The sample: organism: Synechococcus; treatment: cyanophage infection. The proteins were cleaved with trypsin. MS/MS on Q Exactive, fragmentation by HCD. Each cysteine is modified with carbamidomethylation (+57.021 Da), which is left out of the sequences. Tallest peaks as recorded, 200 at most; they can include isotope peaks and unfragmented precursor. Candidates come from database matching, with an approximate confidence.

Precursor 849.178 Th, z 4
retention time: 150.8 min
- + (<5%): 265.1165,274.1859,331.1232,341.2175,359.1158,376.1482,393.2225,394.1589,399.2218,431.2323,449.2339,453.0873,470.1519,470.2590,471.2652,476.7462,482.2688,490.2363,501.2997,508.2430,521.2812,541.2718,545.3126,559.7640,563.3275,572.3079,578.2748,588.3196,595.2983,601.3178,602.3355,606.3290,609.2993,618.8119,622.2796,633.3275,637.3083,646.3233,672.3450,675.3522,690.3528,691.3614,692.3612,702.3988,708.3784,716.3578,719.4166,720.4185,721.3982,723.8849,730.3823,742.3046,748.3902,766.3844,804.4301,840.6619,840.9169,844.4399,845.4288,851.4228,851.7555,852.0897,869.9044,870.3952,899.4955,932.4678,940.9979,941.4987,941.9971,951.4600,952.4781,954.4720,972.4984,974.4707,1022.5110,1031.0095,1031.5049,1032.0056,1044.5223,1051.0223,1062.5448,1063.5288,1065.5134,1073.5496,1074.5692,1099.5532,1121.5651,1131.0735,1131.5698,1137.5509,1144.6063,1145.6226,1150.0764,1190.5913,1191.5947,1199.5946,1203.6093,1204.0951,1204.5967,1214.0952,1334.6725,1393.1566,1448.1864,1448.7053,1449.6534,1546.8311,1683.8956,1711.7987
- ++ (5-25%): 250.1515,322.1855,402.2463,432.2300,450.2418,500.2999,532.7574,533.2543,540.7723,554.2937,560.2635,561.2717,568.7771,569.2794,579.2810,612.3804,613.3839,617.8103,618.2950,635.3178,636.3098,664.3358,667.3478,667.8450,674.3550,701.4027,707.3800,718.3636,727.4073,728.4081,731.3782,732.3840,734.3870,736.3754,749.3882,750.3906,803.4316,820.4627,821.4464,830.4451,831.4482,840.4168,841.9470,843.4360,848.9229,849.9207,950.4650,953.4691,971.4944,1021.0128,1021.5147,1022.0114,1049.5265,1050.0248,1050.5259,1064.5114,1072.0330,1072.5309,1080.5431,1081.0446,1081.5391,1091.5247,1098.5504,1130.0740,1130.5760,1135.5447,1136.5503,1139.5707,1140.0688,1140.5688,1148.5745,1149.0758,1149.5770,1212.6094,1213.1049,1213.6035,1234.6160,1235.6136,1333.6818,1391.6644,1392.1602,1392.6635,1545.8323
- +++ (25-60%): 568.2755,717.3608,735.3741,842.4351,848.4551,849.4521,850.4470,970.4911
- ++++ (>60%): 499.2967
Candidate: ALHAQNVSENAVVLVHPTCGPTQQDDIPGAVR (firm, 99%)
Formula: C144H233N45O48S
Calculated mass: 3392.6895 Da
Share of listed intensity explained: 65%
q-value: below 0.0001
Explained peaks: 274.1859 = y2 | 402.2463 = y4 | 499.2967 = y5 | 250.1515 = y5++ | 612.3804 = y6 | 727.4073 = y7 | 842.4351 = y8 | 970.4911 = y9 | 1098.5504 = y10 | 1199.5946 = y11 | 1711.7987 = y16 | 974.4707 = y18++ | 1031.0095 = y19++ | 1080.5431 = y20++ | 1130.0740 = y21++ | 322.1855 = b3 | 393.2225 = b4 | 521.2812 = b5 | 635.3178 = b6 | 734.3870 = b7 | 950.4650 = b9 | 1064.5114 = b10 | 532.7574 = b10++ | 1135.5447 = b11 | 568.2755 = b11++ | 1234.6160 = b12 | 617.8103 = b12++ | 1333.6818 = b13 | 667.3478 = b13++ | 723.8849 = b14++ | 1545.8323 = b15 | 841.9470 = b16++ | 940.9979 = b18++ | 1021.0128 = b19++ | 1049.5265 = b20++ | 1148.5745 = b22++ | 1212.6094 = b23++ | 851.4228 = b24+++ | 1391.6644 = b26++ | 482.2688 = y5-NH3 | 952.4781 = y9-H2O | 953.4691 = y9-NH3 | 476.7462 = y9-H2O++ | 540.7723 = y10-H2O++ | 1072.0330 = y20-NH3++ | 1121.5651 = y21-NH3++ | 618.2950 = b6-NH3 | 717.3608 = b7-NH3 | 559.7640 = b11-NH3++ | 609.2993 = b12-NH3++ | 1139.5707 = b22-H2O++ | 1204.0951 = b23-NH3++ | 331.1232 = int. SEN | 359.1158 = int. QDD | 450.2418 = int. LHAQ | 500.2999 = y5 M+1 | 501.2997 = y5 M+2 | 533.2543 = b10++ M+1 | 541.2718 = y10-H2O++ M+1 | 560.2635 = b11-NH3++ M+1 | 568.7771 = b11++ M+1 | 569.2794 = b11++ M+2 | 613.3839 = y6 M+1 | 667.8450 = b13++ M+1 | 718.3636 = b7-NH3 M+1 | 728.4081 = y7 M+1 | 843.4360 = y8 M+1 | 844.4399 = y8 M+2 | 851.7555 = b24+++ M+1 | 852.0897 = b24+++ M+2 | 941.4987 = b18++ M+1 | 941.9971 = b18++ M+2 | 951.4600 = b9 M+1 | 954.4720 = y9-NH3 M+1 | 971.4944 = y9 M+1 | 972.4984 = y9 M+2 | 1021.5147 = b19++ M+1 | 1022.0114 = b19++ M+2 | 1022.5110 = b19++ M+3 | 1031.5049 = y19++ M+1 | 1032.0056 = y19++ M+2 | 1050.0248 = b20++ M+1 | 1050.5259 = b20++ M+2 | 1051.0223 = b20++ M+3 | 1065.5134 = b10 M+1 | 1072.5309 = y20-NH3++ M+1 | 1081.0446 = y20++ M+1 | 1081.5391 = y20++ M+2 | 1099.5532 = y10 M+1 | 1130.5760 = y21++ M+1 | 1131.0735 = y21++ M+2 | 1131.5698 = y21++ M+3 | 1136.5503 = b11 M+1 | 1137.5509 = b11 M+2 | 1140.0688 = b22-H2O++ M+1 | 1140.5688 = b22-H2O++ M+2 | 1149.0758 = b22++ M+1 | 1149.5770 = b22++ M+2 | 1150.0764 = b22++ M+3 | 1204.5967 = b23-NH3++ M+1 | 1213.1049 = b23++ M+1 | 1213.6035 = b23++ M+2 | 1214.0952 = b23++ M+3 | 1235.6136 = b12 M+1 | 1392.1602 = b26++ M+1 | 1392.6635 = b26++ M+2 | 1393.1566 = b26++ M+3 | 1546.8311 = b15 M+1